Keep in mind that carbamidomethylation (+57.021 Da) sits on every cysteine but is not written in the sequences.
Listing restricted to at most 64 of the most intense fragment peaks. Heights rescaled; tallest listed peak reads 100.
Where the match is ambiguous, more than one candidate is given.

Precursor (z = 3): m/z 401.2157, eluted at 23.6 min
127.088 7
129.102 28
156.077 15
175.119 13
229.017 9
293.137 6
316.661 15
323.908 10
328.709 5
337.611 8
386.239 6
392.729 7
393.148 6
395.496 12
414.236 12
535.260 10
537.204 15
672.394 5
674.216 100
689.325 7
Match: KEGVVGPELHH
Confidence in the match: 99%
Alternatives: none close
PTMs: none
Chemical formula: C53H84N16O16
Calculated monoisotopic mass: 1200.6251 Da
Mass error: +0.1 ppm
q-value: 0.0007
Taxon: Homo sapiens
Precursor neutral mass: 1200.625 Da
Order not fixed by the main ion series: K1-V4, E8-L9
What each peak is: {"y5^2": 316.661, "y1": 156.077, "b4": 414.236, "y4": 535.260, "y6": 689.325, "a4": 386.239, "y2": 293.137}

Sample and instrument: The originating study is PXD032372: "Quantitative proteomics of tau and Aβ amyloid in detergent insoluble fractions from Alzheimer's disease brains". The sample under study is from Homo sapiens. The sample: material: frontal cortex; clinical group: Alzheimer's disease. The proteins were cleaved with Lys-N. Note that the data were acquired on Orbitrap Eclipse with HCD fragmentation.